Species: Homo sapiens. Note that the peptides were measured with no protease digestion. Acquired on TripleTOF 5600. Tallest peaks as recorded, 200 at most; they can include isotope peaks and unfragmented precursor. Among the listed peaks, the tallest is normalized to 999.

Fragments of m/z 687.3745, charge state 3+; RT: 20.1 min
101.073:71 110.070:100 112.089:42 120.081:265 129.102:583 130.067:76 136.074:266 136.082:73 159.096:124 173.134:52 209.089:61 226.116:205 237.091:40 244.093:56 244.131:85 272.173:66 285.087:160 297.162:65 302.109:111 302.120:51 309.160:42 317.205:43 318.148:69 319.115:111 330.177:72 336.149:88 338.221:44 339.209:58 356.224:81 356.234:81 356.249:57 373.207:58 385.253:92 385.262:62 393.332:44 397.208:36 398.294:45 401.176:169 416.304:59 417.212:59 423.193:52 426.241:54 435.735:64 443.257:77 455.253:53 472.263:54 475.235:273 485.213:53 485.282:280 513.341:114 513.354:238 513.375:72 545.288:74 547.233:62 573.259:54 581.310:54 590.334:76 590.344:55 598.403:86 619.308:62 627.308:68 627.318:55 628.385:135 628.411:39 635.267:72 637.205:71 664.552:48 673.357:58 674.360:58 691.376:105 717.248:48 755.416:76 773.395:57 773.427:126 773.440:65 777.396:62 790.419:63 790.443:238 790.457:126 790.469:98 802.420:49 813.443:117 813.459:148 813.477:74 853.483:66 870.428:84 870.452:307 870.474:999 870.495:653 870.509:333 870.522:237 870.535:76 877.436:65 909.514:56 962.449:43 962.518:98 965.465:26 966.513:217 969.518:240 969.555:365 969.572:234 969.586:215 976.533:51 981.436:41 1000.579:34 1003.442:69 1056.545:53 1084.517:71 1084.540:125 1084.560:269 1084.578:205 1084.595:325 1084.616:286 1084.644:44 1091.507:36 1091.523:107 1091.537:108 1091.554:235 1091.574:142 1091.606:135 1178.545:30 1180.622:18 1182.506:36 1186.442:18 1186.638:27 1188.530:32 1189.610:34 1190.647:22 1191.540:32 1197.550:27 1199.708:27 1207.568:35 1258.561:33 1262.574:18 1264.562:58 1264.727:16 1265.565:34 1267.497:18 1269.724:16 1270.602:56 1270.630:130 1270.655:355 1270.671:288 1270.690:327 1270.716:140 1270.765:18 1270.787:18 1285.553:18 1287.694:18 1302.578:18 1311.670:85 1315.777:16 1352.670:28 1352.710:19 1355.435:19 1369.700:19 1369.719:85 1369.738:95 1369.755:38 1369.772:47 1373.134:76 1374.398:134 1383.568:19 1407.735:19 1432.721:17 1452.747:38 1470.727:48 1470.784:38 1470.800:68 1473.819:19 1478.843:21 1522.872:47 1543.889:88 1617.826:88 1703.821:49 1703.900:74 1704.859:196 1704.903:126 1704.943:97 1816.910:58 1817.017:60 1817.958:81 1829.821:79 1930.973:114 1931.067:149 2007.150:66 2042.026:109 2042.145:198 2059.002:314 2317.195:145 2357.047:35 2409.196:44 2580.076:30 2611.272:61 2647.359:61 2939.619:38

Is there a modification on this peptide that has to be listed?
The answer is no.

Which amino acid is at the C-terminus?
Proline, symbol P.

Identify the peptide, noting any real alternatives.
KNISFTVWDVGGQDKIRP [very high, 99%]

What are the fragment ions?
101.073 [imm(Q)], 112.089 [imm(R-NH3)], 120.081 [imm(F)], 226.116 [b2-NH3+], 272.173 [y2+], 338.221 [b3-H2O+], 339.209 [b3-NH3+], 356.234 [b3+], 385.253 [y3+], 398.294 [internal KIR], 401.176 [internal VWD], 426.241 [b4-NH3+], 435.735 [y8++], 443.257 [b4+], 485.282 [y9++], 513.354 [y4+], 590.334 [b5+], 627.308 [y11-NH3++], 628.385 [y5+], 673.357 [b6-H2O+], 691.376 [b6+], 773.427 [b7-NH3+], 790.443 [b7+], 813.459 [y7+], 853.483 [y8-NH3+], 870.474 [y8+], 909.514 [y16++], 966.513 [y17++], 969.555 [y9+], 976.533 [b8+], 1084.578 [y10+], 1091.554 [b9+], 1190.647 [b10+], 1270.655 [y11+], 1352.710 [y12-NH3+], 1369.719 [y12+], 1432.721 [b13+], 1452.747 [y13-H2O+], 1470.800 [y13+], 1617.826 [y14+], 1704.859 [y15+], 1817.958 [y16+]

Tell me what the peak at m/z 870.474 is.
m/z 870.474 represents y8+, namely the last 8 residues (GGQDKIRP), charge 1+.

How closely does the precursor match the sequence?
theoretical_mz=687.3690; error=+8.0 ppm.